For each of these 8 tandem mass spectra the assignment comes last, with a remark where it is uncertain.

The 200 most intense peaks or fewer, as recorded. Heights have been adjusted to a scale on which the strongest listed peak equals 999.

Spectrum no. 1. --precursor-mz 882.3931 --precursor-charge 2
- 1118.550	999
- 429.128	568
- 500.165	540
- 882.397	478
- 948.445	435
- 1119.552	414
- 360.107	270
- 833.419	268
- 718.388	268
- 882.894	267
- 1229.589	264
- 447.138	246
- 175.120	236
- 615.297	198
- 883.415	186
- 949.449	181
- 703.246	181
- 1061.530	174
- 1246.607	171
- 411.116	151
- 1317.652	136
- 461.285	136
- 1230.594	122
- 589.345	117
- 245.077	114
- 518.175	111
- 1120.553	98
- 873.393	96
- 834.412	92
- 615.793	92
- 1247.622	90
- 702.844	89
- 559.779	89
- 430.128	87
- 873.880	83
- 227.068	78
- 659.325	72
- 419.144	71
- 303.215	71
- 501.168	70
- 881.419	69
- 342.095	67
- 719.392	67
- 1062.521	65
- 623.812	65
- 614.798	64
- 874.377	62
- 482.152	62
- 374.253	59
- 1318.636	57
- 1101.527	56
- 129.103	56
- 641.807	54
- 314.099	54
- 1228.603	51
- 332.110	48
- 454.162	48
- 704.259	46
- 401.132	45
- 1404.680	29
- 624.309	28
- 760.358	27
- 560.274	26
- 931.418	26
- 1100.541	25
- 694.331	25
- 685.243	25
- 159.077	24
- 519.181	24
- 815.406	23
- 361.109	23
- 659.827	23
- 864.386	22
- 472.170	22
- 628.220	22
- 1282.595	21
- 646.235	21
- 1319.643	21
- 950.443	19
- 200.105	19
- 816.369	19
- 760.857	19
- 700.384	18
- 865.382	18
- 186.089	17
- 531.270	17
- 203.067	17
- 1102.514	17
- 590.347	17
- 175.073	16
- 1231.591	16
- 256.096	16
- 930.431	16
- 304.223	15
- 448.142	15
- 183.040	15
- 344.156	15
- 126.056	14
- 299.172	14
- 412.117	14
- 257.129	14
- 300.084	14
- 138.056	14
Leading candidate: [Formyl]-TDDSAQGLDDEQSAKR - probable, 85%; alternatively none of these - unlikely, 15%
Share of listed intensity explained: 85% | Order not shown by the fragments: T1-D2
Peak annotations:
159.077: internal SA
175.073: internal DS-CO
175.120: y1
186.089: internal QG
200.105: internal AQ
203.067: internal DS
227.068: b2-H2O
245.077: b2
299.172: internal QGL
303.215: y2
332.110: a3
342.095: b3-H2O
344.156: internal SAQG
360.107: b3
361.109: b3 iso1
374.253: y3
419.144: a4
429.128: b4-H2O
430.128: b4-H2O iso1
447.138: b4
448.142: b4 iso1
461.285: y4
500.165: b5-H2O
501.168: b5-H2O iso1
518.175: b5
519.181: b5 iso1
531.270: y9²⁺
559.779: y10²⁺
589.345: y5
590.347: y5 iso1
614.798: y11-H2O²⁺
615.297: y11-NH3²⁺
615.793: y11-NH3²⁺ iso1
623.812: y11²⁺
624.309: y11²⁺ iso1
628.220: b6-H2O
646.235: b6
659.325: y12²⁺
659.827: y12²⁺ iso1
685.243: b7-H2O
694.331: y13-NH3²⁺
700.384: y6-H2O
702.844: y13²⁺
718.388: y6
719.392: y6 iso1
760.358: y14²⁺
760.857: y14²⁺ iso1
815.406: y7-H2O
833.419: y7
873.393: precursor-H2O²⁺
873.880: precursor-NH3²⁺
874.377: precursor-NH3²⁺ iso1
882.397: precursor²⁺
882.894: precursor²⁺ iso1
930.431: y8-H2O
931.418: y8-NH3
948.445: y8
949.449: y8 iso1
1061.530: y9
1100.541: y10-H2O
1101.527: y10-NH3
1118.550: y10
1119.552: y10 iso1
1120.553: y10 iso2
1228.603: y11-H2O
1229.589: y11-NH3
1230.594: y11-NH3 iso1
1231.591: y11-NH3 iso2
1246.607: y11
1317.652: y12
1404.680: y13

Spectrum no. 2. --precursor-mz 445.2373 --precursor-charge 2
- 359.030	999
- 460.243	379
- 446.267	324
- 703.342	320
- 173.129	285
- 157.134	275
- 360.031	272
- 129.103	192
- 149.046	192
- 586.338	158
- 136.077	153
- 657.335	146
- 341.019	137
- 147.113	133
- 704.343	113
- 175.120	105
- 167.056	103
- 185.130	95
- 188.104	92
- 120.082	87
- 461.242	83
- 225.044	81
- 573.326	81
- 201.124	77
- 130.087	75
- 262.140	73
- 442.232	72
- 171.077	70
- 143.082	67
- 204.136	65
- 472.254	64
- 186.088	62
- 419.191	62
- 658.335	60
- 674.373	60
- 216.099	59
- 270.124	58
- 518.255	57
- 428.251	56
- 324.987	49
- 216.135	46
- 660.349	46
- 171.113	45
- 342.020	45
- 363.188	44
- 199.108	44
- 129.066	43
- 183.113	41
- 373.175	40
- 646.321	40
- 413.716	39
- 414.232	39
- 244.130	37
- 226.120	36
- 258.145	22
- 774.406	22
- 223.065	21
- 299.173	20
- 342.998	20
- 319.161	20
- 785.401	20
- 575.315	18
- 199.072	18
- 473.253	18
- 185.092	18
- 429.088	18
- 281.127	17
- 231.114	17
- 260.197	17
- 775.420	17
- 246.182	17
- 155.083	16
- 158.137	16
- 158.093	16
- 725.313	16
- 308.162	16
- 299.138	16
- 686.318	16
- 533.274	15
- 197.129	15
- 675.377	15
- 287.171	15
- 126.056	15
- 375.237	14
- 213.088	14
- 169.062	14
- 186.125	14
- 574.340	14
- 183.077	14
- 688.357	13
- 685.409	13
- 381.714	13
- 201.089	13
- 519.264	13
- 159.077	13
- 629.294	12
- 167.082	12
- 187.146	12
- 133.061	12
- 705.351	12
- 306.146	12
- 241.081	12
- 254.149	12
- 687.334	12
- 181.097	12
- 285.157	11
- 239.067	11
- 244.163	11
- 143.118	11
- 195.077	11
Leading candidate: NTTLPTS[Formyl]K - probable, 90%
Share of listed intensity explained: 20% | Order not shown by the fragments: none
Peak annotations:
129.103: y1-H2O
130.087: y1-NH3
147.113: y1
188.104: a2
199.072: b2-NH3
216.099: b2
244.130: y2-H2O
262.140: y2
299.138: b3-H2O
363.188: y3
442.232: y4-H2O
460.243: y4
461.242: y4 iso1
573.326: y5
674.373: y6
675.377: y6 iso1
775.420: y7

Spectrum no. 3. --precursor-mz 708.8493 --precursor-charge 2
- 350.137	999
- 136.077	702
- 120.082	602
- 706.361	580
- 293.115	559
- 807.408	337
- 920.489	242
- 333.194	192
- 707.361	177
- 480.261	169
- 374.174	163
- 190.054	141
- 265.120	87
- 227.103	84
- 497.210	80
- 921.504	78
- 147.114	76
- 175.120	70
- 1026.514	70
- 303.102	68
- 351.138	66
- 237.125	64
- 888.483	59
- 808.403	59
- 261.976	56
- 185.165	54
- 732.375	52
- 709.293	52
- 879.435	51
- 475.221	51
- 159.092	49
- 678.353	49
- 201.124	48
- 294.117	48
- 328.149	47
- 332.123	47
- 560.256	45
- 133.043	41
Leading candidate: [Formyl]-TYGFLTPEFWK - likely, 80%; alternatively T[Formyl]YGFLTPEFWK - unlikely, 5%
The fragments leave the site open.
Peak annotations (top candidate):
120.082: F immonium
136.077: Y immonium
147.114: y1
159.092: W immonium
227.103: internal PE
265.120: a2
293.115: b2
294.117: b2 iso1
332.123: b3-H2O
333.194: y2
350.137: b3
351.138: b3 iso1
374.174: internal PEF
475.221: internal TPEF
480.261: y3
497.210: b4
560.256: internal PEFW
706.361: y5
707.361: y5 iso1
807.408: y6
920.489: y7

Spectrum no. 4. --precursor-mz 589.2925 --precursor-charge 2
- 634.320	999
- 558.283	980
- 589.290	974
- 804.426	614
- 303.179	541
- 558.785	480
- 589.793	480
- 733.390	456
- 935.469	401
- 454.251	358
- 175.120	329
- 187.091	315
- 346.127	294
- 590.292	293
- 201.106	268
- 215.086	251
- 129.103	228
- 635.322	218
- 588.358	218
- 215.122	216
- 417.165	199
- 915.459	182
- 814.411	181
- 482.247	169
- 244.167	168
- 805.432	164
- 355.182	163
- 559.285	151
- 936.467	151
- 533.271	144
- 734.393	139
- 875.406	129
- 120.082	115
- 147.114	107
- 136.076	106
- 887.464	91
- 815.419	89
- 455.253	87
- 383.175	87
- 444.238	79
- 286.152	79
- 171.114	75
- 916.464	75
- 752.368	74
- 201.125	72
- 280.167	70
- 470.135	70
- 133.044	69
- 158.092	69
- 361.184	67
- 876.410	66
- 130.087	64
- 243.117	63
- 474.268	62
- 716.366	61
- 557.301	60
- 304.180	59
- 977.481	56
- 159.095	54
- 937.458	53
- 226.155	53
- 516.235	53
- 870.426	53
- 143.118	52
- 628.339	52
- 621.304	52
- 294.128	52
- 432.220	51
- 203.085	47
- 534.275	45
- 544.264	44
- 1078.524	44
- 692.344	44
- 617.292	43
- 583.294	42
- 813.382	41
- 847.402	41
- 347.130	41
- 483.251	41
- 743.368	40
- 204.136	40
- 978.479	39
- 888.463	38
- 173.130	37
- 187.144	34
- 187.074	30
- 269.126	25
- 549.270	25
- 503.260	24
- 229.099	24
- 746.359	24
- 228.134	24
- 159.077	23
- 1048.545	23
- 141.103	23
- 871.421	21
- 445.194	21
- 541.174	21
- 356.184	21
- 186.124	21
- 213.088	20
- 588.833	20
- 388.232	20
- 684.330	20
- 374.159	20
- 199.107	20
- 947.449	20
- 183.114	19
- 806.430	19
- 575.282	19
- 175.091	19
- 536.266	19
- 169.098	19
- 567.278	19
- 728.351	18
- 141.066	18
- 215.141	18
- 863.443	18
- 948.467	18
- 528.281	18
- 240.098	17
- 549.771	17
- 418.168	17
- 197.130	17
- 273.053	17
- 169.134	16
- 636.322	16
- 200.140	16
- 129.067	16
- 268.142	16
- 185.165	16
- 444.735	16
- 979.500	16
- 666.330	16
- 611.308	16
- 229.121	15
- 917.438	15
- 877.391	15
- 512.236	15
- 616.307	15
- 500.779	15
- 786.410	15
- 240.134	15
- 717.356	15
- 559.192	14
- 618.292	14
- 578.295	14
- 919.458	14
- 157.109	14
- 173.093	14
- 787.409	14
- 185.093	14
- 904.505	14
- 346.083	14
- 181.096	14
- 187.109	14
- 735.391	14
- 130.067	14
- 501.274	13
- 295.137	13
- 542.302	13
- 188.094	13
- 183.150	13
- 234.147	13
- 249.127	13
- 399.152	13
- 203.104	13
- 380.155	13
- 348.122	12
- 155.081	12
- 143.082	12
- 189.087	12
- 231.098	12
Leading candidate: no peptide assigned

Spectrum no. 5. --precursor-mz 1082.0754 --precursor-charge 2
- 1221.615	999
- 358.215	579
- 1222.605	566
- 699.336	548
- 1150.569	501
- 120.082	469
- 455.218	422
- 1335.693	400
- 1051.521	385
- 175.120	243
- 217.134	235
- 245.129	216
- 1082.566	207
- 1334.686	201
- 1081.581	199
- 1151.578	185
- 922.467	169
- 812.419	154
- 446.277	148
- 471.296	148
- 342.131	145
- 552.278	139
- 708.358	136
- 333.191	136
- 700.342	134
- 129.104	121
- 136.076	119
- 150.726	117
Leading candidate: QTELPFLLAVEDVFS[Formyl]ITGR - probable, 85%; alternatively none of these - unlikely, 15%
Share of listed intensity explained: 78% | Order not shown by the fragments: Q1-L7, D12-V13, F14-S15, T17-G18
Peak annotations:
120.082: F immonium
175.120: y1
217.134: internal PF-CO
245.129: internal PF
333.191: y3
342.131: b3-NH3
358.215: internal LPF
446.277: y4
455.218: b4-NH3
471.296: internal LPFL
552.278: b5-NH3
699.336: b6-NH3
700.342: b6-NH3 iso1
708.358: y6
812.419: b7-NH3
922.467: y8
1051.521: y9
1150.569: y10
1151.578: y10 iso1
1221.615: y11
1334.686: y12

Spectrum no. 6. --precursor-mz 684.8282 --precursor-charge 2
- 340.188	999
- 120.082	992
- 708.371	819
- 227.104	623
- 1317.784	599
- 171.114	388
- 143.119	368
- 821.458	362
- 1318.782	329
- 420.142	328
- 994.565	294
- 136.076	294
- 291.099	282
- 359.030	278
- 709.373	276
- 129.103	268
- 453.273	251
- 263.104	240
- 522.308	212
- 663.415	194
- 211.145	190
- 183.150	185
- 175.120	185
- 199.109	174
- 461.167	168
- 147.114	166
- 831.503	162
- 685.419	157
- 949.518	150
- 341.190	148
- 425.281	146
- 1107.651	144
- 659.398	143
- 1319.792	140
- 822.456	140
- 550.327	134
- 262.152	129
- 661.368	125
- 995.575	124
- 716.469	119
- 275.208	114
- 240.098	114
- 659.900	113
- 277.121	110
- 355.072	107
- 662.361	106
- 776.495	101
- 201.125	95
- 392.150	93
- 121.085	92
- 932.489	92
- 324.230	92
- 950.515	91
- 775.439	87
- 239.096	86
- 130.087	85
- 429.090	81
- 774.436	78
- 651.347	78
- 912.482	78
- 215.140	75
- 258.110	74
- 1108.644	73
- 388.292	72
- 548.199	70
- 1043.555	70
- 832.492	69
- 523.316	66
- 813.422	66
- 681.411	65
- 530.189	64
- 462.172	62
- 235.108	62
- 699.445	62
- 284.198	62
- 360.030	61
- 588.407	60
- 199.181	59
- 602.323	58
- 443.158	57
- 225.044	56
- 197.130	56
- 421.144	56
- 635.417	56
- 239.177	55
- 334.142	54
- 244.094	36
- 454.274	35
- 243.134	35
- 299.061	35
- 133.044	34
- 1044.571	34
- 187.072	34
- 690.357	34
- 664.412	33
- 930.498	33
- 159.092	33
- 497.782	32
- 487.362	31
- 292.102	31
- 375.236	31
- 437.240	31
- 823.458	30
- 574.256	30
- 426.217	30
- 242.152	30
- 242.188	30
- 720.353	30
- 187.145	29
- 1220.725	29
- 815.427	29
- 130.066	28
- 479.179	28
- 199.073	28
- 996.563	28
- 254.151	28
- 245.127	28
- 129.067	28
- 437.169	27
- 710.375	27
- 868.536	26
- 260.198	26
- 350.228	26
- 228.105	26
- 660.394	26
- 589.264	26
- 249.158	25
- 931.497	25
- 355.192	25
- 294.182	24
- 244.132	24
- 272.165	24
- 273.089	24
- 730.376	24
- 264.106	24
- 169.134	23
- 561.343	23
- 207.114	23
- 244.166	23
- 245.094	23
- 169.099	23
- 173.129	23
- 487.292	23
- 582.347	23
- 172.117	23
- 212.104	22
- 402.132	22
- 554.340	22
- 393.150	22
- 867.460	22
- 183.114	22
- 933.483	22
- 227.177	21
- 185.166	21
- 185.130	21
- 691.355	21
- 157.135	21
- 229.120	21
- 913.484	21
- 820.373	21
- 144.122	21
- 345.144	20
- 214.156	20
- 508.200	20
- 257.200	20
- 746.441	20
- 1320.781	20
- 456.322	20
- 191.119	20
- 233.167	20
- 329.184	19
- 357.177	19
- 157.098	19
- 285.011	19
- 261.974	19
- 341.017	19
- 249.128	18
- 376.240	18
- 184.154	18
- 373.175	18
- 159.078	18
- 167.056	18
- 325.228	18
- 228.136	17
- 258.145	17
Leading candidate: [Formyl]-DFEQIGEFLSR - probable, 85%; alternatively none of these - unlikely, 15%
Share of listed intensity explained: 30% | Order not shown by the fragments: D1-F2
Peak annotations:
120.082: F immonium
121.085: F immonium iso1
175.120: y1
245.127: y2-NH3
262.152: y2
263.104: a2
264.106: a2 iso1
273.089: b2-H2O
291.099: b2
292.102: b2 iso1
334.142: internal GEF
375.236: y3
392.150: a3
393.150: a3 iso1
402.132: b3-H2O
420.142: b3
421.144: b3 iso1
522.308: y4
523.316: y4 iso1
530.189: b4-H2O
548.199: b4
651.347: y5
690.357: y6-H2O
691.355: y6-H2O iso1
708.371: y6
709.373: y6 iso1
710.375: y6 iso2
821.458: y7
822.456: y7 iso1
823.458: y7 iso2
932.489: y8-NH3
949.518: y8
950.515: y8 iso1

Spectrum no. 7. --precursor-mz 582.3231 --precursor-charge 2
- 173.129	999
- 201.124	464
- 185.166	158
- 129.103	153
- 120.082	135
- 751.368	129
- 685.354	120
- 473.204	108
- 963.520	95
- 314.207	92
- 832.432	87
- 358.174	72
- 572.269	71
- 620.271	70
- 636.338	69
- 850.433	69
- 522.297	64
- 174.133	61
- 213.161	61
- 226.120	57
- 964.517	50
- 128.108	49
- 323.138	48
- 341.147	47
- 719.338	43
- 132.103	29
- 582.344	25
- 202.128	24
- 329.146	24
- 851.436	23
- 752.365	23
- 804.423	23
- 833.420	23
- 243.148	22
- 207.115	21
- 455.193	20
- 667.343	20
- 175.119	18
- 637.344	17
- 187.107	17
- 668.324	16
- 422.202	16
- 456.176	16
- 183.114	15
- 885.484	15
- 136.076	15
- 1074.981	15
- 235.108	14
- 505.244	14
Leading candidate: TVLVDNKDFL - confident, 99%
Share of listed intensity explained: 77% | Order not shown by the fragments: T1-V2, K7-D8
Peak annotations:
120.082: F immonium
132.103: y1
173.129: a2
174.133: a2 iso1
183.114: b2-H2O
185.166: internal VL-CO
201.124: b2
202.128: b2 iso1
213.161: internal VL
243.148: internal NK
314.207: b3
329.146: internal VDN
358.174: internal DNK
473.204: internal DNKD
505.244: internal NKDF
522.297: y4
636.338: y5
637.344: y5 iso1
751.368: y6
752.365: y6 iso1
832.432: y7-H2O
833.420: y7-NH3
850.433: y7
851.436: y7 iso1
885.484: b8
963.520: y8
964.517: y8 iso1

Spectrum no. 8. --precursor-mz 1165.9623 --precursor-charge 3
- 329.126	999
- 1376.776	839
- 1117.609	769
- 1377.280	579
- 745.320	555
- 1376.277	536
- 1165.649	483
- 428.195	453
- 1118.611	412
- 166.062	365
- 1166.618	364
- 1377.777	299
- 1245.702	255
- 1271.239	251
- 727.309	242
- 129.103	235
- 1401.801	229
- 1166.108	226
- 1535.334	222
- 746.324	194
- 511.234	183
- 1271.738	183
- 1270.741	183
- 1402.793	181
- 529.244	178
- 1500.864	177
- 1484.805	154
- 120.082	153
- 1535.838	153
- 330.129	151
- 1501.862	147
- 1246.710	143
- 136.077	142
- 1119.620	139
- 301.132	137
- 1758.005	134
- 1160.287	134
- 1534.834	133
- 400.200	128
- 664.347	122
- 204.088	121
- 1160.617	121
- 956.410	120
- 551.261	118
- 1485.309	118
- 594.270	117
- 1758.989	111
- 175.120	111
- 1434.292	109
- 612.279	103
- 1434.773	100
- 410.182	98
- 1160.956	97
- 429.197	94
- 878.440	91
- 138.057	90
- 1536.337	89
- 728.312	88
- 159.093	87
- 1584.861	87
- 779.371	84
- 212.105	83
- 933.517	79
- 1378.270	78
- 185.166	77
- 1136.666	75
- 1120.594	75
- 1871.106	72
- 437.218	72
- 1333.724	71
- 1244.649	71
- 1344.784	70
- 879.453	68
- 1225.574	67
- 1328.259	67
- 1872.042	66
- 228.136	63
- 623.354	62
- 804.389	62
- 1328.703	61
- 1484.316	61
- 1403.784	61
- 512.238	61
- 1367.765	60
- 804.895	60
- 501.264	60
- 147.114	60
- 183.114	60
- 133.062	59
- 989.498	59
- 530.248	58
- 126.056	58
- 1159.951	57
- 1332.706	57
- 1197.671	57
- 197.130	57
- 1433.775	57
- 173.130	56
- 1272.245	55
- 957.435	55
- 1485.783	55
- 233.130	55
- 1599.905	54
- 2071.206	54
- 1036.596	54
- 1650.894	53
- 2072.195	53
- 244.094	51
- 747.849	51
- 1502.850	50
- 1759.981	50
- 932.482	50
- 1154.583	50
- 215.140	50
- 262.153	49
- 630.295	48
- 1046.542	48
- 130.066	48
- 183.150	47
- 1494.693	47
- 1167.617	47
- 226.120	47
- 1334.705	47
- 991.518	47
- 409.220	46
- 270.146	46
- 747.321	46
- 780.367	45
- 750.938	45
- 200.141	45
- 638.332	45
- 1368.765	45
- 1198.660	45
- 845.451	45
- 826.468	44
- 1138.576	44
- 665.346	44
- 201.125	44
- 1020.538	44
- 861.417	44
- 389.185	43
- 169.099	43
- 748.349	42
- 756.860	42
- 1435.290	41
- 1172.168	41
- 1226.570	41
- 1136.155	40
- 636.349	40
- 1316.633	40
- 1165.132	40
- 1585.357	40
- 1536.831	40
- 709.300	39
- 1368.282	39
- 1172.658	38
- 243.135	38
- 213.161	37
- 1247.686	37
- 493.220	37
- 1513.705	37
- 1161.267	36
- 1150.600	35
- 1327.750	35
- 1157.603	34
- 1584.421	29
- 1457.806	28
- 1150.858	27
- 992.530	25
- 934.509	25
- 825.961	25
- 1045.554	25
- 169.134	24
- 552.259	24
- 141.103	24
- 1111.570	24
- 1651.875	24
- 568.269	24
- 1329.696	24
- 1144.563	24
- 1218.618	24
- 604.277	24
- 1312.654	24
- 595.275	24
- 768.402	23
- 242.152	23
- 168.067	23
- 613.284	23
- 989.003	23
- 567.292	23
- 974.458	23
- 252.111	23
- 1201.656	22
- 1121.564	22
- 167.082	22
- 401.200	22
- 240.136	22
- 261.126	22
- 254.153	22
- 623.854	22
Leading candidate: [Formyl]-HYVTTDPNPTASISILGTVVGVKPSPVVAAFSSR - probable, 90%
Share of listed intensity explained: 68% | Order not shown by the fragments: P9-A11, S12-I13, G17-T18, P26-V28, A30-S32
Peak annotations:
120.082: F immonium
136.077: Y immonium
166.062: b1
169.134: internal PV-CO
173.130: internal VT-CO
175.120: y1
183.114: internal VT-H2O
197.130: internal PV
201.125: internal VT
212.105: internal PN
242.152: internal VAA
262.153: y2
270.146: internal PTA
301.132: a2
329.126: b2
330.129: b2 iso1
400.200: a3
401.200: a3 iso1
410.182: b3-H2O
428.195: b3
429.197: b3 iso1
511.234: b4-H2O
512.238: b4-H2O iso1
529.244: b4
530.248: b4 iso1
567.292: y5
604.277: b11-H2O²⁺
612.279: b5-H2O
613.284: b5-H2O iso1
623.354: y12²⁺
623.854: y12²⁺ iso1
630.295: b5
638.332: y6
727.309: b6-H2O
728.312: b6-H2O iso1
745.320: b6
746.324: b6 iso1
747.321: b6 iso2
747.849: b14-H2O²⁺
748.349: b14-H2O²⁺ iso1
750.938: y15²⁺
756.860: b14²⁺
804.389: b15-H2O²⁺
804.895: b15-H2O²⁺ iso1
861.417: b16-NH3²⁺
933.517: y9
956.410: b8
989.498: b19-H2O²⁺
1020.538: y10
1117.609: y11
1118.611: y11 iso1
1119.620: y11 iso2
1136.155: y23²⁺
1136.666: y23²⁺ iso1
1159.951: precursor-H2O³⁺
1160.287: precursor-NH3³⁺
1160.617: precursor-NH3³⁺ iso1
1160.956: precursor-NH3³⁺ iso2
1225.574: b11
1226.570: b11 iso1
1245.702: y12
1246.710: y12 iso1
1270.741: y26²⁺
1271.239: y26²⁺ iso1
1271.738: y26²⁺ iso2
1272.245: y26²⁺ iso3
1327.750: y27²⁺
1328.259: y27²⁺ iso1
1344.784: y13
1367.765: y28-NH3²⁺
1376.277: y28²⁺
1376.776: y28²⁺ iso1
1377.280: y28²⁺ iso2
1377.777: y28²⁺ iso3
1401.801: y14
1402.793: y14 iso1
1433.775: y29²⁺
1484.316: y30²⁺
1484.805: y30²⁺ iso1
1485.309: y30²⁺ iso2
1494.693: b14-H2O
1500.864: y15
1501.862: y15 iso1
1534.834: y31²⁺
1535.334: y31²⁺ iso1
1535.838: y31²⁺ iso2
1536.337: y31²⁺ iso3
1599.905: y16
1758.005: y18
1871.106: y19
2071.206: y21
2072.195: y21 iso1

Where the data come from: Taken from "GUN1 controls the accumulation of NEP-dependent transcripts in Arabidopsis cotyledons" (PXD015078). The specimen is from Arabidopsis thaliana. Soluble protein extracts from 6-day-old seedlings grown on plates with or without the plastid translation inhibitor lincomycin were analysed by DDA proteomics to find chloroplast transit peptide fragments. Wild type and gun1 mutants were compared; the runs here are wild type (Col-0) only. Enzymatic digestion was performed using trypsin. The mass spectrometer was Q Exactive.